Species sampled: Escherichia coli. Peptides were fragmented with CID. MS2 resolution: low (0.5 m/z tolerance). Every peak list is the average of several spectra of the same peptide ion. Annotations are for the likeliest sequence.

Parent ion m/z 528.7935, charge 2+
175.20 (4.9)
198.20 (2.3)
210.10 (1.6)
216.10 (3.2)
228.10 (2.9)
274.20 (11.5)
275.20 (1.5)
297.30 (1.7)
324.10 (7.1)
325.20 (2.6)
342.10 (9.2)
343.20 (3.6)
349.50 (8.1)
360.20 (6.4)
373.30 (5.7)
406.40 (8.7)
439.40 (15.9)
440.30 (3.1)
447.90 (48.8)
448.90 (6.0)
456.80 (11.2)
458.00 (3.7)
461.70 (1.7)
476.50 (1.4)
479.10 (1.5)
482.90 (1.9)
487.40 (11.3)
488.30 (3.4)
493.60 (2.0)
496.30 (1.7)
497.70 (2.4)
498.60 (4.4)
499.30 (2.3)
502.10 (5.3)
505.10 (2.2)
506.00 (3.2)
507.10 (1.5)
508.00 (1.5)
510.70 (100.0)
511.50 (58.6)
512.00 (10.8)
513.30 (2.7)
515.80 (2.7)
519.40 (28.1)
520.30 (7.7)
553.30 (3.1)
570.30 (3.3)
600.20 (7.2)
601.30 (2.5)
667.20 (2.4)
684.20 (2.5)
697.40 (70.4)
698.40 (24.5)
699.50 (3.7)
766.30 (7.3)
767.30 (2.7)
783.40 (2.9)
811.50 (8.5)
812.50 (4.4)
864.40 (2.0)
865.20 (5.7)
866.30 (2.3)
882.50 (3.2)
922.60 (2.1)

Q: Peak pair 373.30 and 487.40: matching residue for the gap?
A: The separation is 114.10, consistent with asparagine (N) at residue mass 114.04.

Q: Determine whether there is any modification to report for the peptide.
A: No, none.

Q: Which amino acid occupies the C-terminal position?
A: Residue: arginine (R).

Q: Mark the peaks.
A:
175.20,y1
274.20,y2
373.30,y3
487.40,y4
697.40,y6
349.50,y6^2
811.50,y7
406.40,y7^2
456.80,y8^2
360.20,b4
570.30,b6
783.40,b8
882.50,b9
447.90,y8-18^2
228.10,b3-18
342.10,b4-18
439.40,b5-18
553.30,b6-17
766.30,b8-17
864.40,b9-18
488.30,y4 M+1
698.40,y6 M+1
767.30,b8-17 M+1
812.50,y7 M+1

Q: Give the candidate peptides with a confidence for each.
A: GSTNPINVVR [very high]